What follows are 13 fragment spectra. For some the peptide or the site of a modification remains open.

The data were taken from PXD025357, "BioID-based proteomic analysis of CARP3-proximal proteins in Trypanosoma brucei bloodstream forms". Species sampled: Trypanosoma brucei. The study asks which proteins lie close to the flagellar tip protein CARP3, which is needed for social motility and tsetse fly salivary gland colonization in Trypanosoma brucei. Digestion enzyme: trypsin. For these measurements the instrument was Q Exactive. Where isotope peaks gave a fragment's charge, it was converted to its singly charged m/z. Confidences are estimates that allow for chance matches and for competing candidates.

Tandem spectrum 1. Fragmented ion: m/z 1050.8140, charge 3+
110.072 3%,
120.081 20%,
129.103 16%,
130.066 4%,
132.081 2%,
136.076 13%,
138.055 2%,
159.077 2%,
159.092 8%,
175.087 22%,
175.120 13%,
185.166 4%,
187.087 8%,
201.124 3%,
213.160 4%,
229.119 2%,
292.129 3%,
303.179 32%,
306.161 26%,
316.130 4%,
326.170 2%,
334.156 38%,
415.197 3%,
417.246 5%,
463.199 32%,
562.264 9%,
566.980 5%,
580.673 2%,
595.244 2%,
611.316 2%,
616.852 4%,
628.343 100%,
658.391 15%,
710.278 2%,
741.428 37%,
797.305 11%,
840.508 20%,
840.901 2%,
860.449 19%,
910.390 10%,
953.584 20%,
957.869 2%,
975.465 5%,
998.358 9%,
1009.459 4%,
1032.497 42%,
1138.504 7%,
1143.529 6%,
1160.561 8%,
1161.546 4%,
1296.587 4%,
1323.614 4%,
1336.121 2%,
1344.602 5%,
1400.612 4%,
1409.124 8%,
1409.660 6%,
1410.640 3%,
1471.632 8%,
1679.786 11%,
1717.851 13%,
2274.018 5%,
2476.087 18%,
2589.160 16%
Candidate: FWEVISDEH[Carbamidomethyl]GVDPTGTYQGDSDLQLER
Match confidence: medium
Competing matches: FWEVISDE[Carbamidomethyl]HGVDPTGTYQGDSDLQLER, very low
Localization is not certain.
Fragment assignments, taking the likeliest candidate:
y_9: 1032.497
b_2: 334.156
b_3: 463.199
a_2: 306.161
imm F: 120.081
y_7: 860.449
y_22: 2476.087
y_23: 2589.160
y_5: 658.391
y_1: 175.120
imm Y: 136.076
y_15: 1679.786
b_4: 562.264
b_12: 1471.632
y_10: 1160.561
y_25++: 1409.124
imm W: 159.092
y_10-NH3: 1143.529
y_8: 975.465
y_24++: 1344.602
y_3: 417.246
y_20: 2274.018
VI-CO internal: 185.166
VI internal: 213.160
y_11: 1323.614
WE internal: 316.130
y_25-NH3++: 1400.612
imm H: 110.072
IS internal: 201.124
YQ internal: 292.129
WEV internal: 415.197
EV internal: 229.119
y_24-NH3++: 1336.121
TG internal: 159.077

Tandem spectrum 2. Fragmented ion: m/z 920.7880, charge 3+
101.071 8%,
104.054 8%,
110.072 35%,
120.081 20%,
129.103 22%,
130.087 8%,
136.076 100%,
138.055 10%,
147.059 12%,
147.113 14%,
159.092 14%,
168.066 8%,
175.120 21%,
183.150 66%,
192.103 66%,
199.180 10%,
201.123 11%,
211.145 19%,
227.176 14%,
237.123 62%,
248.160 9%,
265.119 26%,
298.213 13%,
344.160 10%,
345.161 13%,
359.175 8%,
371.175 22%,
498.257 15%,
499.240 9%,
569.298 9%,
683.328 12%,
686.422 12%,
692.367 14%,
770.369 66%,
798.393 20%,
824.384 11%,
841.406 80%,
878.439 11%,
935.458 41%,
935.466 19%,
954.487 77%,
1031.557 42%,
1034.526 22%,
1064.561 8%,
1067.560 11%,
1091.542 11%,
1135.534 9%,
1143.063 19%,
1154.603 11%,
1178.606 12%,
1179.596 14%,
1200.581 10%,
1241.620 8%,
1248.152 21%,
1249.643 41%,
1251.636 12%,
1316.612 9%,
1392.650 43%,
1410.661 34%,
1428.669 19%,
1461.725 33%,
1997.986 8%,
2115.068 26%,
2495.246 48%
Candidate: YTPIC[Carbamidomethyl]QWLHVGYSSILASNASYTK isolated at M+1
Match confidence: high
Modifications: carbamidomethylation on C5
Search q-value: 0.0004
Fragment assignments:
imm Y: 136.076
y_8: 841.406
y_9: 954.487
y_7: 770.369
PI-CO internal: 183.150
a_2: 237.123
y_22: 2495.246
imm H: 110.072
y_14: 1461.725
b_2: 265.119
PIC[Carbamidomethyl] internal: 371.175
y_1-H2O: 129.103
PIC[Carbamidomethyl]QWL internal: 798.393
y_20++: 1143.063
PI internal: 211.145
y_4: 498.257
IL internal: 227.176
imm W: 159.092
y_1: 147.113
ILA internal: 298.213
y_6: 683.328
y_10: 1067.560
SI internal: 201.123
y_11: 1154.603
y_8-NH3: 824.384
IL-CO internal: 199.180
b_3-H2O: 344.160
y_5: 569.298
y_2: 248.160
y_12: 1241.620
imm Q: 101.071
y_1-NH3: 130.087

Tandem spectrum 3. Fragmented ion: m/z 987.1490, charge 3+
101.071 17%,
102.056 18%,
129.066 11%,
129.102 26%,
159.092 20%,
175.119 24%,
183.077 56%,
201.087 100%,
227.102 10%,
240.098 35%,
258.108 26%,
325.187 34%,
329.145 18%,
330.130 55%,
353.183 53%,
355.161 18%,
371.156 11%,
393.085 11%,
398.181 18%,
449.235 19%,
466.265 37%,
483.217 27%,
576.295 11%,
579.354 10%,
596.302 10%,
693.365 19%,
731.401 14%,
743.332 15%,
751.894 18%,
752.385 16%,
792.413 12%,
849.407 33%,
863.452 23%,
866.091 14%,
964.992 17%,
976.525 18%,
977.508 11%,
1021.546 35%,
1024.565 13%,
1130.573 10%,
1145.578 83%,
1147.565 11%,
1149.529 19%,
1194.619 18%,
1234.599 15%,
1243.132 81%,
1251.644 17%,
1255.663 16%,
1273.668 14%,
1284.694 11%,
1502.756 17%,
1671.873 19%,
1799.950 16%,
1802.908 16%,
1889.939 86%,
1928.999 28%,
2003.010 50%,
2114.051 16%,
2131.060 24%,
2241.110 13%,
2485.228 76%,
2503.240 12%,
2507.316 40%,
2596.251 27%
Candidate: QEASMTILDEVTLNC[Carbamidomethyl]GPSFAVMLSSQK isolated at M+3
Match confidence: fairly high
Modifications: carbamidomethylation on C15
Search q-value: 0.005
Fragment assignments:
b_2-H2O: 240.098
b_2: 258.108
y_1-H2O: 129.102
y_4: 449.235
y_6: 693.365
b_3: 329.145
imm E: 102.056
y_11: 1194.619
a_1: 101.071
y_12: 1251.644
b_7-H2O: 743.332
y_12-NH3: 1234.599

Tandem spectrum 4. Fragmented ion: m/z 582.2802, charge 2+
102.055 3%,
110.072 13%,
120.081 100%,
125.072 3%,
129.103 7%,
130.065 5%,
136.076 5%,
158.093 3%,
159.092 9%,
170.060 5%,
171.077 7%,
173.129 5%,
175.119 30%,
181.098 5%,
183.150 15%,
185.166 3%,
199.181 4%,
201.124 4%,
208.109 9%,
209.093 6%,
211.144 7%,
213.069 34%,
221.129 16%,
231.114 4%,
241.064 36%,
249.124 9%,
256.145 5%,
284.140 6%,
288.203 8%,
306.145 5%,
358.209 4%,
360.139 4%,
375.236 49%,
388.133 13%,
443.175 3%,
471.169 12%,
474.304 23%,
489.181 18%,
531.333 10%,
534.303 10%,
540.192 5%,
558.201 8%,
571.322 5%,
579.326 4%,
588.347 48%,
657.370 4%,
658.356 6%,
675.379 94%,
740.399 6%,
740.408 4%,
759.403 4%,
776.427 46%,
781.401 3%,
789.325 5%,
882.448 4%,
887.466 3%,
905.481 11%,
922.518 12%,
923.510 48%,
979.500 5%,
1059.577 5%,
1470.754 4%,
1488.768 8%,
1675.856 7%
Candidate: C[Pyro-carbamidomethyl]PFTSNVSIR
Match confidence: medium
Fragment assignments:
imm F: 120.081
y_6: 675.379
y_3: 375.236
y_5: 588.347
y_7: 776.427
b_2: 241.064
a_2: 213.069
y_1: 175.119
y_4: 474.304
b_4: 489.181
FT-CO internal: 221.129
b_3: 388.133
b_4-H2O: 471.169
y_8-H2O: 905.481
FT internal: 249.124
b_5-H2O: 558.201
y_2: 288.203
y_6-NH3: 658.356
SI-CO internal: 173.129
y_5-NH3: 571.322
b_7: 789.325
a_3: 360.139
FT-H2O internal: 231.114
y_6-H2O: 657.370
y_7-NH3: 759.403
SI internal: 201.124
y_3-NH3: 358.209
y_1-NH3: 158.093

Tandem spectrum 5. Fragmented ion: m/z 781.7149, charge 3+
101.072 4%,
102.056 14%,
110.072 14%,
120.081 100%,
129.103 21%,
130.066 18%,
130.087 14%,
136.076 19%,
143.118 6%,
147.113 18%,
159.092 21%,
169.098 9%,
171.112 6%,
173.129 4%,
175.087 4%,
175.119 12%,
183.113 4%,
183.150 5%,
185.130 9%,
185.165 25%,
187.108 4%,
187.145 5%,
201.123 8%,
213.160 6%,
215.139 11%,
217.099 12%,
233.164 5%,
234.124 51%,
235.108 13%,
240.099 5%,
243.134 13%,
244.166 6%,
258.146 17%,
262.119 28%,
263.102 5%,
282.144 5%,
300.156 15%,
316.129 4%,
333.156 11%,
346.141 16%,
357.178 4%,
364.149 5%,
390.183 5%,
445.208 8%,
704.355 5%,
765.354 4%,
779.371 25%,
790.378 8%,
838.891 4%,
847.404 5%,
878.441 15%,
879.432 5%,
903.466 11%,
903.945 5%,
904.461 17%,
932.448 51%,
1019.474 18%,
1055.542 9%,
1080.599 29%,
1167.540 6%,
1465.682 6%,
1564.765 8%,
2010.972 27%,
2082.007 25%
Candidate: NFAGFIEFEQEKVDNWLEK
Match confidence: fairly high
Modifications: none
Precursor mass error: +0.4 ppm
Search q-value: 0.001
Fragment assignments:
imm F: 120.081
a_2: 234.124
b_2: 262.119
y_16: 2010.972
b_7: 779.371
y_17: 2082.007
y_1-H2O: 129.103
imm W: 159.092
y_1: 147.113
y_2-NH3++: 130.066
y_2-H2O: 258.146
y_1-NH3: 130.087
imm E: 102.056
IE internal: 243.134
y_7: 903.466
b_3: 333.156
IE-CO internal: 215.139
y_12: 1564.765
y_14++: 903.945
b_4: 390.183
y_13++: 847.404
imm Q: 101.072
y_13-NH3++: 838.891
b_3-NH3: 316.129

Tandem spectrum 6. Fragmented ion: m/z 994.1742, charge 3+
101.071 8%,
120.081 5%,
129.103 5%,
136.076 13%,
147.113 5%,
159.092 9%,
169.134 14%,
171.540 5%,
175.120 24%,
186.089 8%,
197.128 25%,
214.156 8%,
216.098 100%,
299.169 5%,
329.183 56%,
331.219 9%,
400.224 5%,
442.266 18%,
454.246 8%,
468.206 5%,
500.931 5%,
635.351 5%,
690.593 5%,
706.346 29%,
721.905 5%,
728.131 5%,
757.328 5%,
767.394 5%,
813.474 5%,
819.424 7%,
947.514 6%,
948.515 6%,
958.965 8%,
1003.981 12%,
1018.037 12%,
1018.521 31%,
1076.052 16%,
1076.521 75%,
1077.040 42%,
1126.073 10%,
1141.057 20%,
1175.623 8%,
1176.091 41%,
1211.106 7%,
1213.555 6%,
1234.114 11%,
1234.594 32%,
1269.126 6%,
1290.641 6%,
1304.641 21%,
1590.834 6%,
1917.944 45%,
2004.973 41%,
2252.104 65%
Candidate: TNLIAGGAMN[Deamidated]GQLFLWDLDKISGSAAGTR isolated at M+2
Match confidence: fairly high
Modifications: deamidation on N10
Fragment assignments:
b_2: 216.098
b_3: 329.183
y_8: 706.346
y_1: 175.120
y_21++: 1141.057
b_4: 442.266
y_19++: 1018.037
imm W: 159.092
y_12: 1175.623
imm Q: 101.071
AGG internal: 186.089
y_9: 819.424
y_25++: 1269.126
y_13: 1290.641
y_10 isotope: 948.515
y_10: 947.514
imm F: 120.081
GQL internal: 299.169

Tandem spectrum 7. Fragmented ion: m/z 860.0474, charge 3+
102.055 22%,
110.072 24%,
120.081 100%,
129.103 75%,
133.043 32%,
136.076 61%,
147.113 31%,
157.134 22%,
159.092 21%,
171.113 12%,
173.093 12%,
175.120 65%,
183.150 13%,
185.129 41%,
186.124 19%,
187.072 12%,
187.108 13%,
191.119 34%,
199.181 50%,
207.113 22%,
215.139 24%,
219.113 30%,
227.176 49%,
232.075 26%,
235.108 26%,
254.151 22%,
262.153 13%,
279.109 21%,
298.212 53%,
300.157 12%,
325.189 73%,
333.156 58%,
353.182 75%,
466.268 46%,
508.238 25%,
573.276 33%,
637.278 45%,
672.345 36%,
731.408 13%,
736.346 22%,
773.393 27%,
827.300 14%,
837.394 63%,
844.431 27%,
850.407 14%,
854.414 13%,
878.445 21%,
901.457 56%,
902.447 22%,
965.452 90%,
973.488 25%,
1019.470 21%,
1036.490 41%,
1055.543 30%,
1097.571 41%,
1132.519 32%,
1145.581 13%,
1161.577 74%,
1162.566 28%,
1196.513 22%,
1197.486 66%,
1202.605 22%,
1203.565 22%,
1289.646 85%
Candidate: DGPC[Carbamidomethyl]YYALEGAIAC[Carbamidomethyl]AGATVEWM[Oxidation]R isolated at M+1
Match confidence: medium
Competing matches: DGPC[Carbamidomethyl]YYALEGAIAC[Carbamidomethyl]AGATVEW[Oxidation]MR isolated at M+1, very low
Localization is not certain.
Fragment assignments, taking the likeliest candidate:
y_8: 965.452
b_11: 1197.486
y_1: 175.120
y_6: 837.394
imm Y: 136.076
y_8-CH4SO: 901.457
y_4: 637.278
y_9: 1036.490
y_5-CH4SO: 672.345
y_4-CH4SO: 573.276
y_10-CH4SO: 1132.519
imm C(cam): 133.043
y_6-CH4SO: 773.393
y_7-CH4SO: 844.431
y_3: 508.238
imm E: 102.055
y_10: 1196.513
y_5: 736.346
y_11-CH4SO: 1203.565
imm W: 159.092
y_9-NH3: 1019.470
b_7: 827.300
LEG internal: 300.157

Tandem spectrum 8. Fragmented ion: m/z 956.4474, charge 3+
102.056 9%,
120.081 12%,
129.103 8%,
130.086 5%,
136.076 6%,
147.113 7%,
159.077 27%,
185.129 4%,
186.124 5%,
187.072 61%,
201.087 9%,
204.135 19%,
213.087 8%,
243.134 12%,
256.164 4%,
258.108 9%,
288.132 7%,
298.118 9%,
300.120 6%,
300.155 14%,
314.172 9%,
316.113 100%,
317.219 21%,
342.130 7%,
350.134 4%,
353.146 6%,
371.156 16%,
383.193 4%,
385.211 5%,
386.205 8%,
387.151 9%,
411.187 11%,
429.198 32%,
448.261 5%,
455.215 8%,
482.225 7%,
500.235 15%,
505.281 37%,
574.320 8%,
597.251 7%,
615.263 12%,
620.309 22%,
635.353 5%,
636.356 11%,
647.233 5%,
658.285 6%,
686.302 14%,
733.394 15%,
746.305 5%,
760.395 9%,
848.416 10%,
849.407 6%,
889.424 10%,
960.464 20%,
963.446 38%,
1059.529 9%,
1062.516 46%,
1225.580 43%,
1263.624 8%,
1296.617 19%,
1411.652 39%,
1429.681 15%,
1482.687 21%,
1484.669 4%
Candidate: EWVPTGDFSAFSLPDSAVAEGEGLEQK isolated at M+1
Match confidence: fairly high
Modifications: none
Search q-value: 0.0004
Fragment assignments:
y_9: 960.464
y_14: 1429.681
imm F: 120.081
y_8: 889.424
b_2-H2O: 298.118
y_10: 1059.529
a_1: 102.056
y_3-H2O: 386.205
y_1-H2O: 129.103
y_5: 574.320
y_1: 147.113
a_2: 288.132
y_1-NH3: 130.086

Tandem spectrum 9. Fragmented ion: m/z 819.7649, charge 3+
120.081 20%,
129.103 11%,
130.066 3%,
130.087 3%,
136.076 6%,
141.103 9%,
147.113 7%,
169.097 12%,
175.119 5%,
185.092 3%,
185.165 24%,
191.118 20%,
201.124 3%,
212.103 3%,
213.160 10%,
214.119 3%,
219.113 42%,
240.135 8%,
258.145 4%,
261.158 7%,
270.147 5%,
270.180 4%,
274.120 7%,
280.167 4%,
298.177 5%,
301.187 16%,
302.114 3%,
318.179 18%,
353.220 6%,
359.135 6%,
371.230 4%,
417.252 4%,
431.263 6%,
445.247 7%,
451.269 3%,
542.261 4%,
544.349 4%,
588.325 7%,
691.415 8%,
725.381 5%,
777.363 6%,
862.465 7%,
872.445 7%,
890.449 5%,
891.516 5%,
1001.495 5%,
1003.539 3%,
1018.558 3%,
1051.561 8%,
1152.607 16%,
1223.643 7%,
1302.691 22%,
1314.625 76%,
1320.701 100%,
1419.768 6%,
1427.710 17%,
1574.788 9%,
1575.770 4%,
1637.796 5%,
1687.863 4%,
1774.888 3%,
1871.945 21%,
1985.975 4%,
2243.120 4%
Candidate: LVGTVNPSLFLPTDEFHHYLR isolated at M+2
Match confidence: high
Modifications: none
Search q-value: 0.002
Fragment assignments:
y_10: 1314.625
a_2: 185.165
y_15: 1871.945
imm F: 120.081
y_11: 1427.710
b_2: 213.160
y_12: 1574.788
VGT-H2O internal: 240.135
PSLF internal: 445.247
y_4: 588.325
y_6: 872.445
b_4-H2O: 353.220
imm Y: 136.076
y_7: 1001.495
y_1: 175.119
y_5: 725.381
PSL internal: 298.177
y_19: 2243.120
PSL-H2O internal: 280.167
y_16: 1985.975
VGT internal: 258.145
b_4: 371.230
y_13: 1687.863
b_3: 270.180
y_3: 451.269
y_14: 1774.888

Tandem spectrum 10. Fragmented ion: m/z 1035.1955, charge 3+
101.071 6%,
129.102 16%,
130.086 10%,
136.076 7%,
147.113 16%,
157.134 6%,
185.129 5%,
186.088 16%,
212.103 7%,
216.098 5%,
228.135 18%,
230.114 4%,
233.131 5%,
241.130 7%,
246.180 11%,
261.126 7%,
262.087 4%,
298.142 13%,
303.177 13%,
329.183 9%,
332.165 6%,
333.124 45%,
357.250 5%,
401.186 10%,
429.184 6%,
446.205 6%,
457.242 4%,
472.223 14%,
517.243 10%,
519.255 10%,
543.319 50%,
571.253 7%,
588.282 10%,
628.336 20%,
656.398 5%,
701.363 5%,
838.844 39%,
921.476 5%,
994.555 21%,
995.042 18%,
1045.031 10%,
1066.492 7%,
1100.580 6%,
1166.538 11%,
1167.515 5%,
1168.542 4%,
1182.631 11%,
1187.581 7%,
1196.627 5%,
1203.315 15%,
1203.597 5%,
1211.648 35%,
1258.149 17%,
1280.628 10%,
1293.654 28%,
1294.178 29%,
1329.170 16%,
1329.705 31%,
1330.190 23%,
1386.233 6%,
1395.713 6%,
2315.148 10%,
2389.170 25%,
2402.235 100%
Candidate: ANM[Oxidation]IAAISVQRPGTQSSYPTLDELPAEVK isolated at M+1
Match confidence: fairly high
Modifications: oxidation on M3
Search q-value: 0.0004
Fragment assignments:
y_22: 2402.235
y_5: 543.319
b_3: 333.124
y_11: 1211.648
y_24++: 1293.654
VQ internal: 228.135
y_23++: 1258.149
y_1-H2O: 129.102
y_1: 147.113
b_2: 186.088
b_25++: 1329.170
PAE internal: 298.142
y_2: 246.180
y_21: 2315.148
y_1-NH3: 130.086
b_24++: 1280.628
b_5: 517.243
b_6: 588.282
TQ-H2O internal: 212.103
M[Oxidation]I internal: 261.126
b_6-NH3: 571.253
imm Y: 136.076
M[Oxidation]IA internal: 332.165
imm Q: 101.071
IA-CO internal: 157.134
b_4: 446.205
b_4-NH3: 429.184
QS internal: 216.098
b_7: 701.363
IA internal: 185.129
y_6: 656.398
M[Oxidation]I-CO internal: 233.131
NM[Oxidation] internal: 262.087
TQ internal: 230.114

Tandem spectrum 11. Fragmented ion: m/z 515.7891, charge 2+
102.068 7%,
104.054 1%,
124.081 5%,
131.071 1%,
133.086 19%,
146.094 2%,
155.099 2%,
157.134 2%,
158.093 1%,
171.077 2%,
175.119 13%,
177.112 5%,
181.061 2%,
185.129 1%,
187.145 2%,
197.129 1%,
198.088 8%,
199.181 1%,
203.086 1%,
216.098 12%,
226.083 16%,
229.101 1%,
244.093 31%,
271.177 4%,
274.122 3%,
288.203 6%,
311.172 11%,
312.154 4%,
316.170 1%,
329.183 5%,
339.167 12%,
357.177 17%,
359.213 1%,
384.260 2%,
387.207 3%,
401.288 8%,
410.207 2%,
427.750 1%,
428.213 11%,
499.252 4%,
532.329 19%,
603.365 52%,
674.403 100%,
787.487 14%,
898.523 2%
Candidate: [Formyl]-NTLAAMLIR
Match confidence: medium
Competing matches: NT[Formyl]LAAMLIR, very low
Localization is not certain.
Fragment assignments, taking the likeliest candidate:
y_6: 674.403
y_5: 603.365
b_2: 244.093
y_4: 532.329
b_3: 357.177
b_2-H2O: 226.083
y_7: 787.487
y_1: 175.119
b_3-H2O: 339.167
a_2: 216.098
b_4: 428.213
y_3: 401.288
y_2: 288.203
a_3: 329.183
b_5: 499.252
y_2-NH3: 271.177
AAM internal: 274.122
LAAM internal: 387.207
y_3-NH3: 384.260
b_4-H2O: 410.207
LA-CO internal: 157.134
LA internal: 185.129
AML internal: 316.170
imm M: 104.054
AM internal: 203.086
y_1-NH3: 158.093

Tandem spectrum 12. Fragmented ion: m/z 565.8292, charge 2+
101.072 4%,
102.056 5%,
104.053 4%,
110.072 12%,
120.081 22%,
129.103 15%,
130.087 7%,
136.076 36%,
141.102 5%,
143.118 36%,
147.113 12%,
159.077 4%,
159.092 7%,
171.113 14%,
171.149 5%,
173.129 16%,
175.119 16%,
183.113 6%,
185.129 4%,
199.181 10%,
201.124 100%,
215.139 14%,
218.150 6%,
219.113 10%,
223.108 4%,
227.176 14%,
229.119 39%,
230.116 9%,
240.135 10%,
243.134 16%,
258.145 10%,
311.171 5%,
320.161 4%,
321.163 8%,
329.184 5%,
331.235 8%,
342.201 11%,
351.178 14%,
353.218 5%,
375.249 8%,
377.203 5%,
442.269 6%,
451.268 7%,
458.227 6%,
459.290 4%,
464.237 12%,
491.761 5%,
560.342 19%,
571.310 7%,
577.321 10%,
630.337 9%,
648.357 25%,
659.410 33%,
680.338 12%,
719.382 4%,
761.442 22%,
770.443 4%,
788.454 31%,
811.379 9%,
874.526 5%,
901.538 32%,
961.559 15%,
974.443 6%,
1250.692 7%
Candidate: DILEVTQIAK isolated at M+1
Match confidence: high
Modifications: none
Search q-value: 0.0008
Fragment assignments:
a_2: 201.124
b_2: 229.119
y_6: 659.410
y_8: 901.538
y_7: 788.454
y_5: 560.342
y_1-H2O: 129.103
y_1: 147.113
b_3: 342.201
y_3: 331.235
y_1-NH3: 130.087
y_8++: 451.268
EVTQ internal: 458.227
y_4-NH3: 442.269
y_2: 218.150
imm E: 102.056
VTQ internal: 329.184
VTQ-H2O internal: 311.171
imm Q: 101.072
y_7-H2O: 770.443
y_4: 459.290

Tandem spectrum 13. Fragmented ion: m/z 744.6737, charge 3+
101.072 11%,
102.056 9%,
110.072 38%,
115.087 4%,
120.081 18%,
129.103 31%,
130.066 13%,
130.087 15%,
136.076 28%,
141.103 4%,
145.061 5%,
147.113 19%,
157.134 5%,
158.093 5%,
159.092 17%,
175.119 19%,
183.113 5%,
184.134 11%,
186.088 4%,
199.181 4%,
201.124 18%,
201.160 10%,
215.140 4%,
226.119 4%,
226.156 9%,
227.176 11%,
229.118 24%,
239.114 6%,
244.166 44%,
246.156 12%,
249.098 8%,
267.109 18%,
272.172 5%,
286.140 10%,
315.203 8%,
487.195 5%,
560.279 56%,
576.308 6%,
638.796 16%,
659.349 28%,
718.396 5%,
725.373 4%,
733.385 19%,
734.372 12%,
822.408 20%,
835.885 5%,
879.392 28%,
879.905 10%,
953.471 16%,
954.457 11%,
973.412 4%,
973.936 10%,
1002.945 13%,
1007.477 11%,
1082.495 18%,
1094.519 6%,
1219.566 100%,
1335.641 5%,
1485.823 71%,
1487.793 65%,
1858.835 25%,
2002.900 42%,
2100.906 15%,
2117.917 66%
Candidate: IDGSTSGYDRDSQMAAFNAPK isolated at M+1
Match confidence: high
Modifications: none
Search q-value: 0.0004
Fragment assignments:
y_20: 2117.917
y_2: 244.166
y_19: 2002.900
y_1-H2O: 129.103
imm Y: 136.076
y_16++: 879.392
y_17: 1858.835
b_2: 229.118
y_1: 147.113
a_2: 201.124
imm F: 120.081
y_1-NH3: 130.087
y_20-NH3: 2100.906
imm Q: 101.072
b_3: 286.140
y_2-H2O: 226.156
y_3: 315.203
y_5: 576.308
y_12: 1335.641
y_15++: 835.885
y_7: 718.396